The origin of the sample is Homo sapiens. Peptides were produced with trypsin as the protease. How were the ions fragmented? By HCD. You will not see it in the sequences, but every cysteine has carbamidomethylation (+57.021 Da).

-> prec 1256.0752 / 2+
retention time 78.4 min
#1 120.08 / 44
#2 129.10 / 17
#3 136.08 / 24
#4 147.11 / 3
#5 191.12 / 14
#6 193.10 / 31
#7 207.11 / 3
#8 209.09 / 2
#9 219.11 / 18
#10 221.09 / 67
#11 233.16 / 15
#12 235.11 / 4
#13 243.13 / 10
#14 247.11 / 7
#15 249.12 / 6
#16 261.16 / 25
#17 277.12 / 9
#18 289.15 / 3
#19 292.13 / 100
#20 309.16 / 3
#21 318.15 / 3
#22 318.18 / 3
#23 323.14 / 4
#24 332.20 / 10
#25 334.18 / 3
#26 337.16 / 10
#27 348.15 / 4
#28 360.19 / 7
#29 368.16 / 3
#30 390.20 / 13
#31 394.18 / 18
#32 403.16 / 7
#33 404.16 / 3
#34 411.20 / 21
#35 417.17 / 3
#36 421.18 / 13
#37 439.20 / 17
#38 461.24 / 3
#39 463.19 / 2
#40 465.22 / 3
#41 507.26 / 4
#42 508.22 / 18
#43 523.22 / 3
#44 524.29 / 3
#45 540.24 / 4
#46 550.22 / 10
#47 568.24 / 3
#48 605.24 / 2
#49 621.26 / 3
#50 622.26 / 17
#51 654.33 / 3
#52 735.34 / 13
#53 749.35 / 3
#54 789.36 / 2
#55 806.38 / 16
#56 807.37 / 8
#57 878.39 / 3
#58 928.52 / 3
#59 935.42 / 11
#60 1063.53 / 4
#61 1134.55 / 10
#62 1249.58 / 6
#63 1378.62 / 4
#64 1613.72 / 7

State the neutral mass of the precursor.
Multiplying (m/z − 1.00728) by 2 gives a neutral mass of 2510.136 Da.

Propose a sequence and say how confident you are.
* GYAFIEFASFEDAKEALNSCNK | confident

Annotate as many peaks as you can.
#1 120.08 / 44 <imm F>
#2 129.10 / 17 <y1-H2O>
#3 136.08 / 24 <imm Y>
#4 147.11 / 3 <y1>
#5 191.12 / 14 <int(AF-CO)>
#6 193.10 / 31 <a2>
#7 207.11 / 3 <int(YA-CO)>
#8 209.09 / 2 <?>
#9 219.11 / 18 <int(AF)>
#10 221.09 / 67 <b2>
#11 233.16 / 15 <?>
#12 235.11 / 4 <int(YA)>
#13 243.13 / 10 <int(IE)>
#14 247.11 / 7 <?>
#15 249.12 / 6 <int(EF-CO)>
#16 261.16 / 25 <y2>
#17 277.12 / 9 <int(EF)>
#18 289.15 / 3 <?>
#19 292.13 / 100 <b3>
#20 309.16 / 3 <?>
#21 318.15 / 3 <?>
#22 318.18 / 3 <?>
#23 323.14 / 4 <?>
#24 332.20 / 10 <int(AFI)>
#25 334.18 / 3 <?>
#26 337.16 / 10 <?>
#27 348.15 / 4 <int(EFA)>
#28 360.19 / 7 <?>
#29 368.16 / 3 <?>
#30 390.20 / 13 <int(FIE)>
#31 394.18 / 18 <?>
#32 403.16 / 7 <?>
#33 404.16 / 3 <y3-NH3>
#34 411.20 / 21 <a4>
#35 417.17 / 3 <?>
#36 421.18 / 13 <y3>
#37 439.20 / 17 <b4>
#38 461.24 / 3 <int(AFIE)>
#39 463.19 / 2 <?>
#40 465.22 / 3 <?>
#41 507.26 / 4 <?>
#42 508.22 / 18 <y4>
#43 523.22 / 3 <?>
#44 524.29 / 3 <?>
#45 540.24 / 4 <?>
#46 550.22 / 10 <?>
#47 568.24 / 3 <?>
#48 605.24 / 2 <y5-NH3>
#49 621.26 / 3 <?>
#50 622.26 / 17 <y5>
#51 654.33 / 3 <?>
#52 735.34 / 13 <y6>
#53 749.35 / 3 <?>
#54 789.36 / 2 <y7-NH3>
#55 806.38 / 16 <y7>
#56 807.37 / 8 <?>
#57 878.39 / 3 <?>
#58 928.52 / 3 <?>
#59 935.42 / 11 <y8>
#60 1063.53 / 4 <y9>
#61 1134.55 / 10 <y10>
#62 1249.58 / 6 <y11>
#63 1378.62 / 4 <y12>
#64 1613.72 / 7 <?>